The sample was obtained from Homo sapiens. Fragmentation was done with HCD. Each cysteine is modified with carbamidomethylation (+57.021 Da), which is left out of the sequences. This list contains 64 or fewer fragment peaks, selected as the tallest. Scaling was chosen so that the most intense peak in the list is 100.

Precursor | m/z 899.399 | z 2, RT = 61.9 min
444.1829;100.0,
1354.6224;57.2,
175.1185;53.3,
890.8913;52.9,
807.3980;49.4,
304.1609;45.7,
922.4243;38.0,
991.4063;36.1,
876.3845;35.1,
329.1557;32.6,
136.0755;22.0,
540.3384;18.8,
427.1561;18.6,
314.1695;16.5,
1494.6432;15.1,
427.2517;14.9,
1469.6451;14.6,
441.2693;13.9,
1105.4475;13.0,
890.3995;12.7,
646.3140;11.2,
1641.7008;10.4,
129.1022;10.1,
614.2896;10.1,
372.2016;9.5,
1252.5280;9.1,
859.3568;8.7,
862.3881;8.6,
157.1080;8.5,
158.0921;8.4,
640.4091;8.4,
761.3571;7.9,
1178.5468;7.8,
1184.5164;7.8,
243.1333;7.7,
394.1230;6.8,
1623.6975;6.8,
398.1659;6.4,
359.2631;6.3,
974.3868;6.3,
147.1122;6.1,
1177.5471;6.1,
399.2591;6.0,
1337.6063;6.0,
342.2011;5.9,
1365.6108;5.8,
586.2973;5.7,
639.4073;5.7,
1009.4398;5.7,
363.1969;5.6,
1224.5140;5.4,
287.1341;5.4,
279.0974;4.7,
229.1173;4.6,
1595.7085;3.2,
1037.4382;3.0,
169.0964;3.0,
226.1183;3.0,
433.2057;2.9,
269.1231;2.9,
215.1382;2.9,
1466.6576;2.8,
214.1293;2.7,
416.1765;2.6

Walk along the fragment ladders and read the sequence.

From precursor m/z 899.399 and charge 2+, the neutral mass comes to 1796.783 Da.

y ladder, starting at 19.018 for water plus a proton, read from the C-terminus:
y1 175.1185: +156.1007 = R
y2 304.1609: +129.0424 = E
y3 433.2057: +129.0448 = E
y(n) 807.3980: +374.1923 = a gap, not read here
y(n) 922.4243: +115.0263 = D
y(n) 1037.4382: +115.0139 = D
y(n) 1184.5164: +147.0782 = F
y(n) 1354.6224: +170.1060 = a gap, perhaps A + V, or G + L/I
y(n) 1469.6451: +115.0227 = D
y(n) 1641.7008: +172.0557 = a gap, perhaps D + G
From the final y ion to the whole peptide (MH+): 156.09 = R

b ions read from the N-terminal end; the starting point is a proton (1.007):
b2 214.1293: +213.1220 = a gap, perhaps G + R, or N + V
b3 329.1557: +115.0264 = D
b4 444.1829: +115.0272 = D
b6 614.2896: +170.1067 = a gap, perhaps A + V, or G + L/I
b7 761.3571: +147.0675 = F
b8 876.3845: +115.0274 = D
b9 991.4063: +115.0218 = D
b10 1105.4475: +114.0412 = N
b11 1252.5280: +147.0805 = F
b12 1365.6108: +113.0828 = L/I
b13 1494.6432: +129.0324 = E
b14 1623.6975: +129.0543 = E
Mass difference, last b ion to MH+ minus H2O: 156.08 = R

From b 214.1293, y 1641.7008 and the neutral mass: 57.03 = G

That gives RGDD<gap 170.1067>FDDNFLEER; these steps do not settle the rest. Mass does not tell L from I, so L stands for either.

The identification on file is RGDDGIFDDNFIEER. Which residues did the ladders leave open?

GI accounts for the 170.1067 gap (calc. 170.106).
Total: 1796.797 Da calculated, 1796.783 Da from the precursor.

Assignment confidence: 0.99
Peak assignments: y1 at 175.1185, y2 at 304.1609, y3 at 433.2057, y6 at 807.3980, y7 at 922.4243, y8 at 1037.4382, y9 at 1184.5164, y11 at 1354.6224, y12 at 1469.6451, y14 at 1641.7008, b2 at 214.1293, b3 at 329.1557, b4 at 444.1829, b6 at 614.2896, b7 at 761.3571, b8 at 876.3845, b9 at 991.4063, b10 at 1105.4475, b11 at 1252.5280, b12 at 1365.6108, b13 at 1494.6432, b14 at 1623.6975, y1-H2O at 157.1080, y1-NH3 at 158.0921, y2-NH3 at 287.1341, y3-NH3 at 416.1765, y11-NH3 at 1337.6063, b4-NH3 at 427.1561, b8-NH3 at 859.3568, b9-NH3 at 974.3868, a6 at 586.2973, a13 at 1466.6576, precursor-H2O 2+ at 890.3995, precursor-NH3 2+ at 890.8913, int IE-CO at 215.1382, int IE at 243.1333